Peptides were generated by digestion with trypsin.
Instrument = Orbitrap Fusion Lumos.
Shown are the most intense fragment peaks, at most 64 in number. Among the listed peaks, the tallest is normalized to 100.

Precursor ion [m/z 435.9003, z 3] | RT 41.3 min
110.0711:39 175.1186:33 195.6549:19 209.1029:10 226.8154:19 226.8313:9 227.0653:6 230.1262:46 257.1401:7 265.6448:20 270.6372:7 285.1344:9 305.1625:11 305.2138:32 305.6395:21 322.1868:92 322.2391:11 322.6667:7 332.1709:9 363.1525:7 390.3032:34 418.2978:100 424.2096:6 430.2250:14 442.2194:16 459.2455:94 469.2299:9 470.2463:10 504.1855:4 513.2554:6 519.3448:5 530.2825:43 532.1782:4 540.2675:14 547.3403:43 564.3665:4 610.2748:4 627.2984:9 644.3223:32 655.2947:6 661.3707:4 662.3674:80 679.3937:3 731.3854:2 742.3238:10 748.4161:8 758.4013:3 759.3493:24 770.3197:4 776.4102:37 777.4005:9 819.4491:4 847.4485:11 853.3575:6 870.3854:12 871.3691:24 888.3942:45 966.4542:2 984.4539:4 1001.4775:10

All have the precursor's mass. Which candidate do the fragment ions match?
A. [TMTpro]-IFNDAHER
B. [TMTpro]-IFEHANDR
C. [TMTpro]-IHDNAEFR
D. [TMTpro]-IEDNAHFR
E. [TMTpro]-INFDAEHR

[TMTpro]-IEDNAHFR, choice D.

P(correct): 0.99
Marked peaks: 110.0711 = immonium H; 175.1186 = y_1; 209.1029 = AH internal; 230.1262 = y_3^2; 257.1401 = HF-CO internal; 265.6448 = y_4^2; 285.1344 = HF internal; 305.1625 = y_2-NH3; 305.2138 = whole tag; 322.1868 = y_2; 322.6667 = y_5^2; 390.3032 = a_1; 418.2978 = b_1; 430.2250 = precursor-NH3^3; 442.2194 = y_3-NH3; 459.2455 = y_3; 513.2554 = y_4-NH3; 519.3448 = a_2; 530.2825 = y_4; 547.3403 = b_2; 627.2984 = y_5-NH3; 644.3223 = y_5; 662.3674 = b_3; 742.3238 = y_6-NH3; 748.4161 = a_4; 758.4013 = b_4-H2O; 759.3493 = y_6; 776.4102 = b_4; 819.4491 = a_5; 847.4485 = b_5; 870.3854 = y_7-H2O; 871.3691 = y_7-NH3; 888.3942 = y_7